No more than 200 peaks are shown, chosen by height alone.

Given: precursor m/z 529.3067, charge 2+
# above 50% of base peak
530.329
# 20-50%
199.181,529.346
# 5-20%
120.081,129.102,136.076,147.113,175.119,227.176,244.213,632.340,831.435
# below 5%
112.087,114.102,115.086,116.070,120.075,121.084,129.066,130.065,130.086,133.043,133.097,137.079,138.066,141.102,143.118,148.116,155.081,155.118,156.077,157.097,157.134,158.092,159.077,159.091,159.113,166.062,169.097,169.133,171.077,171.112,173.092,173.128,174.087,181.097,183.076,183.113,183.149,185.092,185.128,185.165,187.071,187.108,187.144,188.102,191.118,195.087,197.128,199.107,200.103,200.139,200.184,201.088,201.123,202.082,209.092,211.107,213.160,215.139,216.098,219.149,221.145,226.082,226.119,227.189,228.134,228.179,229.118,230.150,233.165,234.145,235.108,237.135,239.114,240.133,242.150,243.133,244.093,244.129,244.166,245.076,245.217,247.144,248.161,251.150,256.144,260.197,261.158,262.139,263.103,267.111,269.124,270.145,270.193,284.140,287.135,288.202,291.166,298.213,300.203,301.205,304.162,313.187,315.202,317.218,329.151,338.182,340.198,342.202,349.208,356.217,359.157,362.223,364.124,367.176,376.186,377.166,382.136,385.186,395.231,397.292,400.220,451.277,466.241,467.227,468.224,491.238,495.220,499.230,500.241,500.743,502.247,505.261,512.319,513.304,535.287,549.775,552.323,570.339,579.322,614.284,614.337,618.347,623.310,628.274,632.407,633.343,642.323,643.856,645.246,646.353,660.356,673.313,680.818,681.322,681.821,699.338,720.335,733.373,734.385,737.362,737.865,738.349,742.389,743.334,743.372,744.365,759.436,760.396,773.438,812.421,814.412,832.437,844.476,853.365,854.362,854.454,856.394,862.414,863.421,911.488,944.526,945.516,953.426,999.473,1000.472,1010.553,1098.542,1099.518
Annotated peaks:
* 129.102 = y1-H2O
* 130.086 = y1-NH3
* 147.113 = y1
* 148.116 = y1 13C
* 159.091 = W immonium
* 199.181 = a2
* 200.184 = a2 13C
* 227.176 = b2
* 228.179 = b2 13C
* 230.150 = y2-H2O
* 248.161 = y2
* 298.213 = b3
* 313.187 = int. LAQ
* 349.208 = y3
* 367.176 = int. PWT-H2O
* 385.186 = int. PWT
* 535.287 = y4
* 632.340 = y5
* 633.343 = y5 13C
* 742.389 = y6-H2O
* 743.372 = y6-NH3
* 760.396 = y6
* 814.412 = y7-NH3
* 831.435 = y7
* 832.437 = y7 13C
* 944.526 = y8
Match: ILAQPWTTK (confident)
Modified residues: none
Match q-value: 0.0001
From protein: RNA recognition motif domain containing protein (EHI_177650, C4LY18)
Protein positions: 85-93
Protein's organism: Entamoeba histolytica
Neutral mass: 1056.599 Da

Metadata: Taxonomy: Entamoeba histolytica HM-1:IMSS. Protease: trypsin. For these measurements the instrument was Orbitrap Fusion Lumos.